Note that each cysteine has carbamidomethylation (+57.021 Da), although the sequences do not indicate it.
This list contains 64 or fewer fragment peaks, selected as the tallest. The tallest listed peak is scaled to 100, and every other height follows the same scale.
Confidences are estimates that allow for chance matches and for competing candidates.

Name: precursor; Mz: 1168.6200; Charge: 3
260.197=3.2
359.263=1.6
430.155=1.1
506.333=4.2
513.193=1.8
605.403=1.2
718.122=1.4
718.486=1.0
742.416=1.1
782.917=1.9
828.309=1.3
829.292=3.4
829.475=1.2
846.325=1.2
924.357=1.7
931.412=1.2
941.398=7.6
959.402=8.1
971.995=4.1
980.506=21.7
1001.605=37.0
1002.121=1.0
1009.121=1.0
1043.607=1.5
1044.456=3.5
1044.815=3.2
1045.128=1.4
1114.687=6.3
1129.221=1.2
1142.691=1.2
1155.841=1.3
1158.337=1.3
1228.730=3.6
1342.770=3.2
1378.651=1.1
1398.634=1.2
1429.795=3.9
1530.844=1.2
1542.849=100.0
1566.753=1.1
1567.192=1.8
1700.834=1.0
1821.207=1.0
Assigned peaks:
260.20 y(2)
359.26 y(3)
506.33 y(4)
605.40 y(5)
718.49 y(6)
1001.61 y(9)
1114.69 y(10)
1228.73 y(11)
1342.77 y(12)
1429.80 y(13)
1530.84 y(14)
980.51 y(18)^2
972.00 y(18)-NH3^2
430.16 int(EGDQ)
Best candidate: [+43.0058]-KGWKEGTKITFPKEGDQTSNNIPADIVFVLK
Probability: 90%
PTMs: carbamylation on the N-terminus | Calculated monoisotopic mass: 3502.8460 Da | Error: -2.2 ppm | Cleavages seen: 12 of 30 | From protein: DnaJ homolog subfamily B member 1 (DNAJB1, P25685) | Protein's organism: Homo sapiens | Order taken from the database: K1-K13, E14-Q17, P23-D25, L30-K31

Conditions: The sample was prepared from Homo sapiens. Experimental condition: material: glioblastoma cell line cells. Acquired with HCD fragmentation.